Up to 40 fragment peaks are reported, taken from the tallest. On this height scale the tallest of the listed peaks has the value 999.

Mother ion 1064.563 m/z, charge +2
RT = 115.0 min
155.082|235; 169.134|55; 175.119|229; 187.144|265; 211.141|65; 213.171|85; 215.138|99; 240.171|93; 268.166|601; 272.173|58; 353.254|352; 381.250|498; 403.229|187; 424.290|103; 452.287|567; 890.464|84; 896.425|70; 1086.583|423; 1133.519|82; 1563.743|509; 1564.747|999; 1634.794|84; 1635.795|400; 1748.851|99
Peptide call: IPGLLAPYGLAMENLGDIDR
ID confidence: probable, 90%
Modified residues: none
Molecular formula: C95H154N24O29S
Calculated monoisotopic mass: 2127.1034 Da
Backbone bonds with an ion: 8 of 19
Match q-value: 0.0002
Order not fixed by the main ion series: I1-P2, P7-L10, A11-D17, I18-D19
Peak annotations: 175.119 y1, 211.141 b2, 240.171 a3, 268.166 b3, 353.254 a4, 381.250 b4, 403.229 y3, 452.287 PGLLA internal, 1133.519 y10, 1563.743 y14, 1634.794 y15

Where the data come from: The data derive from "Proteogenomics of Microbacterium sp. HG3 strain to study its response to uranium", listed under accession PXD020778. Sampled organism(s): Microbacterium sp. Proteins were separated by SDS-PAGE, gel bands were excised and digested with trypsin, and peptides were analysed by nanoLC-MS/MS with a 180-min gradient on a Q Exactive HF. Sample conditions: strain: HG3. Enzymatic digestion was performed using trypsin. Acquisition was done on Q Exactive HF.